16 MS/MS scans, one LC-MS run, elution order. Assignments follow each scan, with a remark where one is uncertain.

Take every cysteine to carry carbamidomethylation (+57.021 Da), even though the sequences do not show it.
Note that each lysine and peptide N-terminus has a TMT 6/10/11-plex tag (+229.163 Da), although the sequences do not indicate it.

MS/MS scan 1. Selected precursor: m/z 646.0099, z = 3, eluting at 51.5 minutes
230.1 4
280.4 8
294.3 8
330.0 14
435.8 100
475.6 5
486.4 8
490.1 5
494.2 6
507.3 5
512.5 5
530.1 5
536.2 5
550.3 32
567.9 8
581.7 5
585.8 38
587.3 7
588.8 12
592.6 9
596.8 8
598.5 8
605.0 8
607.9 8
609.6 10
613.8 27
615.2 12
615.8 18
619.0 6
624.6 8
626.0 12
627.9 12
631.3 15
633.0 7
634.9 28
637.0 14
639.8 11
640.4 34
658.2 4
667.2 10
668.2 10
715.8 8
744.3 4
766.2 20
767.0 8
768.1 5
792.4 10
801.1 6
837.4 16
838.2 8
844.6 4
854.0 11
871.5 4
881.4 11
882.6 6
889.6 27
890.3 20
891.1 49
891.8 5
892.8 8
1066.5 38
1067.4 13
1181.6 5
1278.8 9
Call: KAPN[Deamidated]TQAVCTACR (near certain, 98%)
Chemical formula: C74[13C]8H140N22[15N]2O25S2
Explained intensity: 43%
Bond coverage: 10 of 12
Source protein: At2g23090-like zinc-binding domain-containing protein (PAPYR_4991, A0ABQ8UNU9)
Taxon: Paratrimastix pyriformis
Observed mass: 1935.008 Da
Fragment ions: b1++ at 294.3 | b2++ at 330.0 | b4++ at 435.8 | b5++ at 486.4 | y4 at 507.3 | b6++ at 550.3 | b7++ at 585.8 | b1 at 587.3 | y11++ at 639.8 | y5 at 667.2 | b9++ at 715.8 | y6 or b10++ at 766.2 | b11-H2O++ at 792.4 | y7 at 837.4 | y7 M+1 at 838.2 | b12++ at 881.4 | y9 at 1066.5 | y9 M+1 at 1067.4 | y10 at 1181.6 | y11 at 1278.8

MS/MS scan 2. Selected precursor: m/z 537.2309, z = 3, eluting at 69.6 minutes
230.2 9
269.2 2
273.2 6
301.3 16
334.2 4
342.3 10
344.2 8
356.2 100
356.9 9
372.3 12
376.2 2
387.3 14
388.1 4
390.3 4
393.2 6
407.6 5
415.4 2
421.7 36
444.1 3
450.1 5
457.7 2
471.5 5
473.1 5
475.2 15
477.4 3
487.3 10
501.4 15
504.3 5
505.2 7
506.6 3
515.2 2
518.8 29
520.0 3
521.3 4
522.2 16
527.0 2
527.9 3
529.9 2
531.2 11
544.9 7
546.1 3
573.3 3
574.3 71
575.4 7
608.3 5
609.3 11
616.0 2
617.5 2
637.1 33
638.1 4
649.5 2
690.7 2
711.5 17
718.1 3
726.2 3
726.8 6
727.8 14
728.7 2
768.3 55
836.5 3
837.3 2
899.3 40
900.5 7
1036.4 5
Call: unknown
Observed mass: 1608.671 Da

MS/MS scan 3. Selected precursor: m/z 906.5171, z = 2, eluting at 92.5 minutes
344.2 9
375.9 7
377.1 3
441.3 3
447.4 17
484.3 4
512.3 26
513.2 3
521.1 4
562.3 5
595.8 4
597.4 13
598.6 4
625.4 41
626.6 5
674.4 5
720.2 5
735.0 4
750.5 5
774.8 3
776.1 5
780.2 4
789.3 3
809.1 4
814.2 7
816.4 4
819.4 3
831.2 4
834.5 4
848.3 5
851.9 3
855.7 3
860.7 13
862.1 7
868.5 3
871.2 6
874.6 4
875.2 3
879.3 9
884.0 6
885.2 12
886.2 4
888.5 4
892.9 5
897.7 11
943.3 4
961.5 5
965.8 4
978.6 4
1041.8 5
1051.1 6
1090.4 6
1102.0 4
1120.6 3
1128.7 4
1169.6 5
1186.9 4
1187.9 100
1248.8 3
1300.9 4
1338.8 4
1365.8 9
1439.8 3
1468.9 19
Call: NPAIPETANLN[Deamidated]AK (likely, 70%); or NPAIPETAN[Deamidated]LNAK (long shot, 30%)
The peaks do not settle the modification site.
Source protein: dihydropyrimidine dehydrogenase (NADP(+)) (PAPYR_2780, A0ABQ8UP25)
Taxon: Paratrimastix pyriformis
Observed mass: 1811.020 Da
Fragment ions, taking the likeliest candidate: b1 at 344.2 | b2 at 441.3 | y2 at 447.4 | a3 at 484.3 | b3 at 512.3 | b3 M+1 at 513.2 | y3 at 562.3 | a4 at 597.4 | b4 at 625.4 | y12++ at 735.0 | b6-NH3 at 834.5 | y6 at 860.7 | prec-H2O++ at 897.7 | y7 at 961.5 | b9-NH3 at 1120.6 | y9-H2O at 1169.6 | y9 at 1187.9 | b11 at 1365.8 | y12 at 1468.9

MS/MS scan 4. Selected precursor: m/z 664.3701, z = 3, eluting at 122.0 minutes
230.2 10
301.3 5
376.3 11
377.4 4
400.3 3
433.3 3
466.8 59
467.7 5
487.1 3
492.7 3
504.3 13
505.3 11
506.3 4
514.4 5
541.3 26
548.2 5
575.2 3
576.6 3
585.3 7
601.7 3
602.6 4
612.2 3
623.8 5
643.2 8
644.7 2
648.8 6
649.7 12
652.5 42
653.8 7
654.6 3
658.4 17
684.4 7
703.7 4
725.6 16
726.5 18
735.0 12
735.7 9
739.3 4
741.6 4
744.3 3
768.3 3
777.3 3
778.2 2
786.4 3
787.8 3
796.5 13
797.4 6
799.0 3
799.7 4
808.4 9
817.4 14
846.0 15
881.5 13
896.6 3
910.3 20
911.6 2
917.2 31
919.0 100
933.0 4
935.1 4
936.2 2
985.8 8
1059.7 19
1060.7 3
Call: no reliable match
Observed mass: 1990.088 Da

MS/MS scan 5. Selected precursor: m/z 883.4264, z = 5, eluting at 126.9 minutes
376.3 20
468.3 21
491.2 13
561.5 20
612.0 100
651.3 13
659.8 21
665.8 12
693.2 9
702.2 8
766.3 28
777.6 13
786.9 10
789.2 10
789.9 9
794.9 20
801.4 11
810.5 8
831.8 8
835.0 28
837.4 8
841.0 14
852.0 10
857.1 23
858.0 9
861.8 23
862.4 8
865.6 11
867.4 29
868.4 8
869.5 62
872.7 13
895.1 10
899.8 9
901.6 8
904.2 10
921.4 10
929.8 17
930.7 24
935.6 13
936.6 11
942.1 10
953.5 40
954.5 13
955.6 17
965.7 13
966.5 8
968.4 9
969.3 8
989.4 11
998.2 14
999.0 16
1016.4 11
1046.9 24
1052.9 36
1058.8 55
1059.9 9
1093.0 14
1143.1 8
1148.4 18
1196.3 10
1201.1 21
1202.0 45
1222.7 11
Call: DFTVTCPATPTPTYNVPTTATAGQTVTM[Oxidation]DASTTDCDK via the M+2 peak (likely, 80%); or DFTVTCPATPTPTYN[Deamidated]VPTTATAGQTVTM[Oxidation]DASTTDCDK via the M+1 peak (long shot, 5%); or something unlisted (long shot, 15%)
A deamidated peptide is hard to tell from a heavier isotope of the unmodified one.
Source protein: Membrane-associated protein (PAPYR_1043, A0ABQ8UVC9)
Taxon: Paratrimastix pyriformis
Observed mass: 4412.096 Da (M+2 peak)
Fragment ions, taking the likeliest candidate: y1 at 376.3 | y2 at 491.2 | b9++ at 612.0 | y3 at 651.3 | y4 at 766.3 | y12++ at 794.9 | y5 at 867.4 | y5 M+1 at 868.4 | b6 at 953.5 | b6 M+1 at 954.5 | y6 at 968.4 | b9 at 1222.7

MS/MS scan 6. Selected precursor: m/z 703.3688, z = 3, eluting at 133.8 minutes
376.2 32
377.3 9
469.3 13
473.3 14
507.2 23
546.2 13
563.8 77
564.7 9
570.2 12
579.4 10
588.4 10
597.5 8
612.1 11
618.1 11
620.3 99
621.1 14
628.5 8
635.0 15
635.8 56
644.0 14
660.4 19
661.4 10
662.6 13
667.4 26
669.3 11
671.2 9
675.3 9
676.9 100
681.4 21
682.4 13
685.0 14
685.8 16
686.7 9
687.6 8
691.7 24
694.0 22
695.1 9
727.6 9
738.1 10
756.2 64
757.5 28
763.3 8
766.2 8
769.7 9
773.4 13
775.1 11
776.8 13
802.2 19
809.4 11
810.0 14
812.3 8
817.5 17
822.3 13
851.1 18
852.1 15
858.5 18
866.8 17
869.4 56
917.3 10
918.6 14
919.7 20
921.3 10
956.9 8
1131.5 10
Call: LTTDPQQLLIGEYCAR[Deamidated] (toss-up, 40%); or something unlisted (toss-up, 60%)
Observed mass: 2107.085 Da
Fragment ions: b8++ at 563.8 | y4 at 570.2 | b9++ at 620.3 | b4 at 660.4 | b4 M+1 at 661.4 | y6 at 756.2 | b5 at 757.5 | y7 at 869.4

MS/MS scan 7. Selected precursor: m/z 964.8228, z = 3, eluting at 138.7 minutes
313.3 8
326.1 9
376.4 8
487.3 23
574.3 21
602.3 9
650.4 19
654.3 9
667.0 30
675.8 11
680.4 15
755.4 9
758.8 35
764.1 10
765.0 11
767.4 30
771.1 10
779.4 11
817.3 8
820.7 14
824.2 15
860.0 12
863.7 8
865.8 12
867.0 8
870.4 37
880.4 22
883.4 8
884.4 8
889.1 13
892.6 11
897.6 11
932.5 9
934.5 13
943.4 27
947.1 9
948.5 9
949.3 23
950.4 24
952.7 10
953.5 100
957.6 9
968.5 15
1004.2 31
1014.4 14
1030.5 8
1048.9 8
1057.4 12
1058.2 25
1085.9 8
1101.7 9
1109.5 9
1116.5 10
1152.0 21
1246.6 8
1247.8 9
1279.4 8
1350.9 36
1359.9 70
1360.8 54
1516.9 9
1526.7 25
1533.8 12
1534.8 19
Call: EGWAFEPEAIPVQ[Deamidated]VTQTECNK (very likely, 95%)
Chemical formula: C123[13C]8H200N28[15N]2O41S
Explained intensity: 34%
Bond coverage: 10 of 20
Source protein: Nodal modulator 3 (PAPYR_3891, A0ABQ8UQM5)
Taxon: Paratrimastix pyriformis
Observed mass: 2891.447 Da
Fragment ions: y1 at 376.4 | a3 at 574.3 | b3 at 602.3 | y3 at 650.4 | b10++ at 680.4 | y11++ at 767.4 | y4 at 779.4 | y12++ at 824.2 | y5 at 880.4 | b14-H2O++ at 883.4 | b14++ at 892.6 | b15++ at 943.4 | b6 at 949.3 | y17-H2O++ at 1101.7 | y7 at 1109.5 | b9 at 1246.6 | b10 at 1359.9 | b10 M+1 at 1360.8 | y11 at 1533.8

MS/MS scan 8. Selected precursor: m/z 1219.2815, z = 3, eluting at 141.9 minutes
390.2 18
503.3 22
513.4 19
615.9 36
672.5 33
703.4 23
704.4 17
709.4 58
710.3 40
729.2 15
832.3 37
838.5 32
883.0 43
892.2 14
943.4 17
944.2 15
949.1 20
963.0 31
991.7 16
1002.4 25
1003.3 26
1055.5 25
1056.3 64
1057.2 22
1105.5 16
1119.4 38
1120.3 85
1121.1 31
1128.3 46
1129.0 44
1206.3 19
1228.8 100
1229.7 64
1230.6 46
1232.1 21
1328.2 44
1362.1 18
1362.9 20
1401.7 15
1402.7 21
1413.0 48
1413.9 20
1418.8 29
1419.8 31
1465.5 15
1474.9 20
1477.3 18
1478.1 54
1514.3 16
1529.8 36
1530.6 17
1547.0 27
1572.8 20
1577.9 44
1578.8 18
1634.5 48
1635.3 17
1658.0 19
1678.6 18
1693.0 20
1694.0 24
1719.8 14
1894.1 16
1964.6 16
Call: IGLPVPHGFTITTEACGEQW[Trp->Kynurenin]PEGLEAEISQR (very likely, 90%)
Chemical formula: C158[13C]4H252N41[15N]O52S
Explained intensity: 37%
Bond coverage: 14 of 30
Source protein: Pyruvate, phosphate dikinase (PPDK, A0SNX6)
Taxon: Paratrimastix pyriformis
Observed mass: 3654.823 Da
Fragment ions: y3 at 390.2 | y4 at 503.3 | b3 at 513.4 | y6 at 703.4 | b5 at 709.4 | y7 at 832.3 | y14++ at 838.5 | b7 at 943.4 | y9 at 1002.4 | b18++ at 1055.5 | y30+++ at 1105.5 | b19++ at 1119.4 | y11 at 1228.8 | y11 M+1 at 1229.7 | y12-NH3 at 1401.7 | b24++ at 1413.0 | y12 at 1418.8 | y12 M+1 at 1419.8 | b25++ at 1477.3 | y13 or b13-NH3 at 1547.0 | b14 at 1693.0 | b14 M+1 at 1694.0

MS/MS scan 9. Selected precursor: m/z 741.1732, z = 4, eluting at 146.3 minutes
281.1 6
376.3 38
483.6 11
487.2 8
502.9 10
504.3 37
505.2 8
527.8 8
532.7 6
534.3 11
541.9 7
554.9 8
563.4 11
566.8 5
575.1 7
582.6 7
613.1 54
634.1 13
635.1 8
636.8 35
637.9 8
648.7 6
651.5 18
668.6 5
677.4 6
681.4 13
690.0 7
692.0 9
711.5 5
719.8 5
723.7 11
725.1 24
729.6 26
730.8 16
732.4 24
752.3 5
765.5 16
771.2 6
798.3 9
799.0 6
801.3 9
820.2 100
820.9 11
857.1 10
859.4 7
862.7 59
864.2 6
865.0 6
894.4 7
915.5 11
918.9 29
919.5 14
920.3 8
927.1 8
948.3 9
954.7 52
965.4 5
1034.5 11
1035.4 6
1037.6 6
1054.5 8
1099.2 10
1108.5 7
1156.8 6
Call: LGKPIDIASIQQ[Deamidated]IACENFQK (toss-up, 50%); or LGKPIDIASIQ[Deamidated]QIACENFQK (toss-up, 45%)
The peaks do not settle the modification site.
Source protein: dihydropyrimidine dehydrogenase (NADP(+)) (PAPYR_7651, A0ABQ8UI72)
Taxon: Paratrimastix pyriformis
Observed mass: 2960.664 Da
Fragment ions, taking the likeliest candidate: y1 at 376.3 | y2-NH3 at 487.2 | y2 at 504.3 | y2 M+1 at 505.2 | y6++ at 527.8 | b6++ at 541.9 | y7++ at 563.4 | b8++ at 634.1 | y3 at 651.5 | b9++ at 677.4 | b10-H2O++ at 725.1 | a3 at 729.6 | y4 at 765.5 | b11++ at 798.3 | b12++ at 862.7 | y5 at 894.4 | b13++ at 919.5 | b14++ at 954.7 | b15++ at 1034.5 | y6-NH3 at 1037.6 | y6 at 1054.5 | b16++ at 1099.2 | y7-NH3 at 1108.5

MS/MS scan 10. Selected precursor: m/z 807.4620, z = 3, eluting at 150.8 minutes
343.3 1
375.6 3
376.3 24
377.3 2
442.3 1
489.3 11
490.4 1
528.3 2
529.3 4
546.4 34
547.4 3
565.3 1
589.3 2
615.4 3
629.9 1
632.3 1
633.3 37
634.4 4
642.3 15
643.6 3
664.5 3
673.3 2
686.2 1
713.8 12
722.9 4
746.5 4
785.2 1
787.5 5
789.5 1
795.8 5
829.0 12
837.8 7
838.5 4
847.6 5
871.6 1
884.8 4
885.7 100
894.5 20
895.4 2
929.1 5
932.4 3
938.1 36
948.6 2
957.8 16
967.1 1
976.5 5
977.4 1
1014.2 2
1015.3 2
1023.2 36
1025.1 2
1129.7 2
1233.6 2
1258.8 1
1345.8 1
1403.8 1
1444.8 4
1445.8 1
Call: SIVLPFNQ[Deamidated]ESVETISGLK (toss-up, 50%); or SIVLPFN[Deamidated]QESVETISGLK (toss-up, 45%)
The peaks do not settle the modification site.
Source protein: Uncharacterized protein (PAPYR_6373, A0ABQ8UFF5)
Taxon: Paratrimastix pyriformis
Observed mass: 2419.364 Da
Fragment ions, taking the likeliest candidate: y1 at 376.3 | y1 M+1 at 377.3 | y2 at 489.3 | y2 M+1 at 490.4 | y3 at 546.4 | y3 M+1 at 547.4 | y4-H2O at 615.4 | y4 at 633.3 | y4 M+1 at 634.4 | b4 at 642.3 | b10-H2O++ at 664.5 | b10++ at 673.3 | b11-H2O++ at 713.8 | b11++ at 722.9 | y5 at 746.5 | b12++ at 787.5 | b13-H2O++ at 829.0 | b13++ at 837.8 | y6 at 847.6 | b14-H2O++ at 885.7 | b14++ at 894.5 | b15-H2O++ at 929.1 | b15++ at 938.1 | b16-H2O++ at 957.8 | y7 at 976.5 | y7 M+1 at 977.4 | b17++ at 1023.2 | b11 at 1444.8 | b11 M+1 at 1445.8

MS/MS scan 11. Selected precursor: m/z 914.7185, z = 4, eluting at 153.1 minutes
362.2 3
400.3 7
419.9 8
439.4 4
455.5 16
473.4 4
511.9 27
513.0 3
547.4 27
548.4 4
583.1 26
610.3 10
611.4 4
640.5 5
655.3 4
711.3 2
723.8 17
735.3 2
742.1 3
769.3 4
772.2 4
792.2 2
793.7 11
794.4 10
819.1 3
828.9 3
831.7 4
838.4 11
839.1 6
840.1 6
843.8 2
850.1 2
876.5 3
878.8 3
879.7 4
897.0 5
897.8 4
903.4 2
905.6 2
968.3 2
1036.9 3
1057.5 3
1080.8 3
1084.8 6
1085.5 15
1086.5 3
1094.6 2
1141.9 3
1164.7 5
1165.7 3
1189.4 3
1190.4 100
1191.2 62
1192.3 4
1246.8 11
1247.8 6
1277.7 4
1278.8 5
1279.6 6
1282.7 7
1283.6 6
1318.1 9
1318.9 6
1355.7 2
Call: GIPLLDAIAAIPIPHEEEMHGPECCWNK (near certain, 99%)
Chemical formula: C157[13C]8H257N39[15N]2O46S3
Explained intensity: 53%
Bond coverage: 10 of 27
Source protein: Phosphorylase superfamily protein (PAPYR_2358, A0ABQ8UQ64)
Taxon: Paratrimastix pyriformis
Observed mass: 3654.845 Da
Fragment ions: b2 at 400.3 | b6++ at 419.9 | b7++ at 455.5 | b8++ at 511.9 | b9++ at 547.4 | b10++ at 583.1 | b4 at 610.3 | b4 M+1 at 611.4 | y15+++ at 723.8 | b6 at 838.4 | b10 at 1164.7 | b10 M+1 at 1165.7 | y17++ at 1190.4 | y18++ at 1246.8 | b11 at 1277.7 | y8 at 1279.6 | y20++ at 1318.1

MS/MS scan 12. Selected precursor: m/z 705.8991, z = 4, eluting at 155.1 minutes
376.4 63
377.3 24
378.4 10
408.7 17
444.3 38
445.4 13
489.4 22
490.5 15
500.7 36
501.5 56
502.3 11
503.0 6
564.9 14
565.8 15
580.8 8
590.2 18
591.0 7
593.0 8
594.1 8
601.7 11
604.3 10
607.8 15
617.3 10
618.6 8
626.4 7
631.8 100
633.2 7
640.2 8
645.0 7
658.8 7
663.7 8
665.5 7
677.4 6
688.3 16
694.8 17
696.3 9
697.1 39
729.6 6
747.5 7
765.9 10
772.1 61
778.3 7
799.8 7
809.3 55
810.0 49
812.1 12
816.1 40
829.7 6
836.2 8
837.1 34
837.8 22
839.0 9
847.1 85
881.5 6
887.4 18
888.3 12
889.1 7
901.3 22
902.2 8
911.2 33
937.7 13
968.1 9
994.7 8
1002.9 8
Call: SASDLLALQPAETLVINESQLK with a sodium ion in place of a proton (+21.982 Da); the site is not settled (toss-up, 40%); or something unlisted (toss-up, 60%)
Observed mass: 2819.567 Da
Fragment ions: y1 at 376.4 | y2 at 489.4 | b4 at 590.2 | y3 at 617.3 | b13-H2O++ at 765.9 | y13++ at 847.1 | b7 at 887.4 | b7 M+1 at 888.3 | y14++ at 911.2 | b16++ at 937.7 | y16++ at 1002.9

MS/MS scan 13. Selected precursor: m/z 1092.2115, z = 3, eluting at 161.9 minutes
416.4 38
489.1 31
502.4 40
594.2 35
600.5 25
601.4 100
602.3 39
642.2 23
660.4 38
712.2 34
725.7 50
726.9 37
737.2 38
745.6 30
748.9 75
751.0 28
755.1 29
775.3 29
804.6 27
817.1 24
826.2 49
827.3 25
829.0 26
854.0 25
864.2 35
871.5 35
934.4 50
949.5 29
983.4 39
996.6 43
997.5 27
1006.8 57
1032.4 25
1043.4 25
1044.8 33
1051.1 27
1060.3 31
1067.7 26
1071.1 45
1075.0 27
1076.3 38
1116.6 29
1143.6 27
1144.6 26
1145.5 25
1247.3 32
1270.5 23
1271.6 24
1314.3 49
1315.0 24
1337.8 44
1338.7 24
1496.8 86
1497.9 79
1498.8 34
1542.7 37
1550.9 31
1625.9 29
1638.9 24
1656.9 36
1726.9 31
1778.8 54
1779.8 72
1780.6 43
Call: SQGVPCDTFDLVTQ[Deamidated]PQGAFLECFAK (long shot, 35%); or SQ[Deamidated]GVPCDTFDLVTQPQGAFLECFAK (long shot, 35%); or something unlisted (long shot, 30%)
The peaks do not settle the modification site.
Observed mass: 3273.613 Da
Fragment ions, taking the likeliest candidate: b3 at 502.4 | b4 at 601.4 | b4 M+1 at 602.3 | y11++ at 748.9 | b12++ at 775.3 | y12-H2O++ at 804.6 | y13++ at 864.2 | y6 at 996.6 | y6 M+1 at 997.5 | y7 at 1143.6 | y9 at 1271.6 | y21++ at 1337.8 | y11 at 1496.8 | y11 M+1 at 1497.9 | y12 at 1625.9 | y13 at 1726.9 | b14 at 1778.8 | b14 M+1 at 1779.8

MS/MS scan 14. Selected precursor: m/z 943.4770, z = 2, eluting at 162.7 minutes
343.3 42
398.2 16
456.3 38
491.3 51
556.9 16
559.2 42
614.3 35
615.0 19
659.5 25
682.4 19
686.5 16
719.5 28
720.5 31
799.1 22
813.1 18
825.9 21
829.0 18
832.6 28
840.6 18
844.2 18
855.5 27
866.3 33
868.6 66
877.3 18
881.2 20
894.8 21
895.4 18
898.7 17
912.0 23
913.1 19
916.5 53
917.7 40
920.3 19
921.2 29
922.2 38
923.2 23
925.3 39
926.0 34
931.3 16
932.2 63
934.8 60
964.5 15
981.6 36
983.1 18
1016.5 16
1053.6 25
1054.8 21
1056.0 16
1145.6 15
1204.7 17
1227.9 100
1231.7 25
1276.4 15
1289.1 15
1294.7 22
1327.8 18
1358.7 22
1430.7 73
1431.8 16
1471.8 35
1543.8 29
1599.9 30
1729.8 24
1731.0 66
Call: ILPEGELMDMLQMH (near certain, 99%)
Chemical formula: C79[13C]4H137N18[15N]O24S3
Explained intensity: 38%
Bond coverage: 10 of 13
Source protein: Stalled ribosome sensor GCN1-like HEAT repeats region domain-containing protein (PAPYR_2126, A0ABQ8UUW6)
Taxon: Paratrimastix pyriformis
Observed mass: 1884.939 Da
Fragment ions: b1 at 343.3 | y3-NH3 at 398.2 | b2 at 456.3 | y5 at 659.5 | b4 at 682.4 | a6 at 840.6 | b6 at 868.6 | prec-H2O++ at 934.8 | b7 at 981.6 | y10 at 1204.7 | b9 at 1227.9 | b10 at 1358.7 | y12 at 1430.7 | y12 M+1 at 1431.8 | b11 at 1471.8 | y13 at 1543.8 | b12 at 1599.9 | b13 at 1731.0

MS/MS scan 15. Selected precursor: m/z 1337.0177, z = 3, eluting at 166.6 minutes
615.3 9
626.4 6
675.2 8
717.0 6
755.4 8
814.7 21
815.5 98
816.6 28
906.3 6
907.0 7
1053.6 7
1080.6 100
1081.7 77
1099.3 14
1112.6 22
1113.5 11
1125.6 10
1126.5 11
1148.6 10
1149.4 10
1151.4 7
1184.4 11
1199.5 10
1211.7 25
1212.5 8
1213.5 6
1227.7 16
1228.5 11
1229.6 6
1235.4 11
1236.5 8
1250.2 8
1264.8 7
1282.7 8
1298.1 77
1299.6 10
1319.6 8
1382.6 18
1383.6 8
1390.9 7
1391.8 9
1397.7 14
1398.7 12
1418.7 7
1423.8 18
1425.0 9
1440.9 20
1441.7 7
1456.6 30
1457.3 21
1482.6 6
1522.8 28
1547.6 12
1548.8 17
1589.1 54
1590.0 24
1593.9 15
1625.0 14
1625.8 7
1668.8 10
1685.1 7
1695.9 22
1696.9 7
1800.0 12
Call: AQADTVPSLDPVVASCDQLVANIDAM[Oxidation]PDLESYK via the M+2 peak (toss-up, 55%); or AQADTVPSLDPVVASCDQLVAN[Deamidated]IDAM[Oxidation]PDLESYK via the M+1 peak (long shot, 15%); or AQADTVPSLDP[Oxidation]VVASCDQLVANIDAMPDLESYK via the M+2 peak (long shot, 15%); or something unlisted (long shot, 15%)
Source protein: Uncharacterized protein (PAPYR_757, A0ABQ8UYV0)
Taxon: Paratrimastix pyriformis
Observed mass: 4008.031 Da (M+2 peak)
Fragment ions, taking the likeliest candidate: b4 at 615.3 | y3 at 626.4 | y4 at 755.4 | b6 at 815.5 | b6 M+1 at 816.6 | y7 at 1080.6 | y7 M+1 at 1081.7 | b19++ at 1099.3 | b9 at 1112.6 | b9 M+1 at 1113.5 | b20++ at 1148.6 | b21++ at 1184.4 | b10 or y8 at 1227.7 | b23++ at 1298.1 | b12 at 1423.8 | b12 M+1 at 1425.0 | b13 at 1522.8 | b14 at 1593.9

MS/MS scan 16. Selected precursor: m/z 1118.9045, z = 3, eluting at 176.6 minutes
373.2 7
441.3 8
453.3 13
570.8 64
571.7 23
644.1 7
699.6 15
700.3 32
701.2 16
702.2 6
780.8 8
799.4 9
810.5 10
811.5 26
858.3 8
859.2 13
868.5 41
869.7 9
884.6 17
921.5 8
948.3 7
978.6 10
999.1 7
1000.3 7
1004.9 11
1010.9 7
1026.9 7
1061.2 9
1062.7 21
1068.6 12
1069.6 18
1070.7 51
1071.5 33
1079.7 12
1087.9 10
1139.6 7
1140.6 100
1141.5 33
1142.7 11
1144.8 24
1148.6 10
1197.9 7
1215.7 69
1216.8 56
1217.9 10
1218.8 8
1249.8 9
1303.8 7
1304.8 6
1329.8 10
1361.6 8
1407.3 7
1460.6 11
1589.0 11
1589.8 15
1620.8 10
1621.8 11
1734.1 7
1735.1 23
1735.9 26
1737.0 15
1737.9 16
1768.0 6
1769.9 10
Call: FPQQQPLFPFQFPYGYPPFVGPQ[Deamidated]QNR (long shot, 30%); or FPQQQPLFPFQFPYGYPPFVGPQQN[Deamidated]R (long shot, 30%); or FPQQQPLFPFQFPYGYPPFVGPQQ[Deamidated]NR (long shot, 25%)
The peaks do not settle the modification site.
Source protein: Polyadenylate-binding protein (PAPYR_3454, A0ABQ8UML7)
Taxon: Paratrimastix pyriformis
Observed mass: 3353.692 Da
Fragment ions, taking the likeliest candidate: y10++ at 570.8 | y6 at 700.3 | y6 M+1 at 701.2 | y7 at 799.4 | b5 at 858.3 | y15++ at 884.6 | b15++ at 1026.9 | b7 at 1068.6 | y18++ at 1070.7 | y10 at 1140.6 | y10 M+1 at 1141.5 | b8-H2O at 1197.9 | b8 at 1215.7 | b8 M+1 at 1216.8 | y11 at 1303.8 | y11 M+1 at 1304.8 | y14 at 1620.8 | y14 M+1 at 1621.8 | b12 at 1735.1 | b12 M+1 at 1735.9 | y15 at 1768.0

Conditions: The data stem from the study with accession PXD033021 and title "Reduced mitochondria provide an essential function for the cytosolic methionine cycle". Derived from Paratrimastix pyriformis. Experimental condition: material: cells; tmt channels: differential centrifugation subcellular fractions (LOPIT). The enzyme used for digestion was trypsin. Precursors were fragmented using CID; instrument: Orbitrap Fusion. Fragment tolerance: 0.5 m/z.